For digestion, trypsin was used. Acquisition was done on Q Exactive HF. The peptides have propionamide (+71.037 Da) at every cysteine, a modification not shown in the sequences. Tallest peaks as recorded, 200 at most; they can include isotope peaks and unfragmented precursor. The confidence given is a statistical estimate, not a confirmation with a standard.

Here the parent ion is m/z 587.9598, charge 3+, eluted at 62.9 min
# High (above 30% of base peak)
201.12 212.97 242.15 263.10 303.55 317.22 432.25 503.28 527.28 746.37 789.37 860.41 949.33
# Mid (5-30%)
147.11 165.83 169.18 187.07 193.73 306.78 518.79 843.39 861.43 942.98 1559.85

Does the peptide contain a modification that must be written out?
Yes, it bears deamidation on N13.

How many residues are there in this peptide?
Peptide length = 16 residues.

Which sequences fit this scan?
IQEGVFDINNEAN(+0.98)GIK, 99%

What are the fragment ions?
mz,ion
147.11,y1
187.07,int. EG
242.15,b2
263.10,int. FD
317.22,y3
432.25,y4
503.28,y5
527.28,b5
746.37,y7
789.37,b7
843.39,y8-17
860.41,y8

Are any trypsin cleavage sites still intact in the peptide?
No, none.

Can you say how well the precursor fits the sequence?
Compared with the calculated m/z (587.9600), the error amounts to -0.3 ppm.

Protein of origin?
RAB2A, member RAS onco family (RAB2A, A0A3Q1MHX8), residues 188 to 203 (other genes whose proteins hold it: 1).